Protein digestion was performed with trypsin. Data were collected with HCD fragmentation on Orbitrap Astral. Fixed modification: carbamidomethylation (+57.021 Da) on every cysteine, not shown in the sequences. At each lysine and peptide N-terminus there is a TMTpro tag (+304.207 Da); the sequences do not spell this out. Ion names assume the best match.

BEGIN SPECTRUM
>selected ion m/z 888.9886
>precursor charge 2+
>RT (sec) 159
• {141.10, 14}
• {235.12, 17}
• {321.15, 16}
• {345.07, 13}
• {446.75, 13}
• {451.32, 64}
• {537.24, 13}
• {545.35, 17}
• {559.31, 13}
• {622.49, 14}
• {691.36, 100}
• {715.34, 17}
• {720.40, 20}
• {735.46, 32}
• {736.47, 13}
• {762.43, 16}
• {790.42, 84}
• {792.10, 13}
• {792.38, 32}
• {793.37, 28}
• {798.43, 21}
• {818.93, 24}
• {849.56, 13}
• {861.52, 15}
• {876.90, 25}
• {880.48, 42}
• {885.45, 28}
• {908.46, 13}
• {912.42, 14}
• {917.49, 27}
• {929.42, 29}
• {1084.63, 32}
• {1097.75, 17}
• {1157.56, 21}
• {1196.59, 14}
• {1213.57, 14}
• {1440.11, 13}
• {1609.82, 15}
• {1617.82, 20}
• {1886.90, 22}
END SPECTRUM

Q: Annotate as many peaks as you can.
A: 451.32 y1 | 735.46 y4 | 792.38 b4 | 880.48 p-NH3²⁺ | 912.42 b5-NH3 | 929.42 b5 | 1213.57 b8

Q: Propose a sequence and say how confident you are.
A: ENEDHLNGLK (confidence 99%)